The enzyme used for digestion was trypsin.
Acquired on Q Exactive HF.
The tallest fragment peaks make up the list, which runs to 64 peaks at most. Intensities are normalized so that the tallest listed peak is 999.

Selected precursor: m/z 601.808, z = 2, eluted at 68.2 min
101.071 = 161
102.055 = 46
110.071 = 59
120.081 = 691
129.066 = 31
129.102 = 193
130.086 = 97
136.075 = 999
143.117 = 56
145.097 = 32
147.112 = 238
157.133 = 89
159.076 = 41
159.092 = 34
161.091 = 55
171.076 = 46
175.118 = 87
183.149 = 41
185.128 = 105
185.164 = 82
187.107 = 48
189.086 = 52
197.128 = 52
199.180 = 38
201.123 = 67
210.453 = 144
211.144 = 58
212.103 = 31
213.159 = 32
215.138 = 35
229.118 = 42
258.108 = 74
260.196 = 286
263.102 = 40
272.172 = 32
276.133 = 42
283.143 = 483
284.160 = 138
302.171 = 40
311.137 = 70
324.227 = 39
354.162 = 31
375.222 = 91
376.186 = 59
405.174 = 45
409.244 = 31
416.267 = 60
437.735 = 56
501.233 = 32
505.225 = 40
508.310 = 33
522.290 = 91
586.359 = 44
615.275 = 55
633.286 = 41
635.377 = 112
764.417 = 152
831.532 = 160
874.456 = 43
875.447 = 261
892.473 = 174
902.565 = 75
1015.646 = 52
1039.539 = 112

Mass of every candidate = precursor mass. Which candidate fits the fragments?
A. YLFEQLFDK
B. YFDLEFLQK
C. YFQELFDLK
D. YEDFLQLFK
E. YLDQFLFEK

YFQELFDLK, option C. Matching b and y ions: 3 for A, 4 for B, 9 for C, 2 for D and 2 for E.

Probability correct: 99%
Peak annotations:
136.075,immonium Y
120.081,immonium F
283.143,a2
260.196,y2
875.447,y7-NH3
147.112,y1
129.102,y1-H2O
892.473,y7
101.071,immonium Q
764.417,y6
635.377,y5
1039.539,y8
130.086,y1-NH3
375.222,y3
522.290,y4
258.108,QE internal
311.137,b2
201.123,DL-CO internal
376.186,LFD internal
437.735,y7-H2O²⁺
102.055,immonium E
405.174,FQE internal
874.456,y7-H2O
229.118,DL internal
276.133,FQ internal
263.102,FD internal
505.225,ELFD internal
Further peaks fit a co-eluting peptide: TSLAPLLVYVK/2 at m/z 602.37, with b2 189.086, b3 302.171, y3 409.244, y4 508.310, y7 831.532, y8 902.565, y9 1015.646